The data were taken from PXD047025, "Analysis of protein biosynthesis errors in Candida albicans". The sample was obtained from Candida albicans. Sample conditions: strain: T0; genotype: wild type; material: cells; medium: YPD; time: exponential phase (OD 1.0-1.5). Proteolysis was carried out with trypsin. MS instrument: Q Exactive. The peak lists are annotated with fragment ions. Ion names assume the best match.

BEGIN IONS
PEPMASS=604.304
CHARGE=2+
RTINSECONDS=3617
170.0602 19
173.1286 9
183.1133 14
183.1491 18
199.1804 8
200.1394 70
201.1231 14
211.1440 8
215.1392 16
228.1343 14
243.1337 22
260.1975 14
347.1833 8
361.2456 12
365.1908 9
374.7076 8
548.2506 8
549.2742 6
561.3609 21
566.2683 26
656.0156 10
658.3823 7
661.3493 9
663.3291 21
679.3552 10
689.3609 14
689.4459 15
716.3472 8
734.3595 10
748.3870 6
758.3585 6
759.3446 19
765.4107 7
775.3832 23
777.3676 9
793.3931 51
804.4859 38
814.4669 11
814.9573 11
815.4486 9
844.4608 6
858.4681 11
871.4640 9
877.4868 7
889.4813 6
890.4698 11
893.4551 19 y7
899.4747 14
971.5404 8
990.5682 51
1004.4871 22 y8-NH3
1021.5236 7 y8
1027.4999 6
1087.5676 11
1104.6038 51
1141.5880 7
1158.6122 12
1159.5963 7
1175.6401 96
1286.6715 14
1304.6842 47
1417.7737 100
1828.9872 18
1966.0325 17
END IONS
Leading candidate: WQEFELLDK
Chance of being right: 0.90
PTMs: none
Matched intensity: 4%
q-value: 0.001
Protein: NADH-cytochrome b5 reductase (CAALFM_CR09110CA, A0A1D8PTX6)
Protein positions: 64-72
Taxon: Candida albicans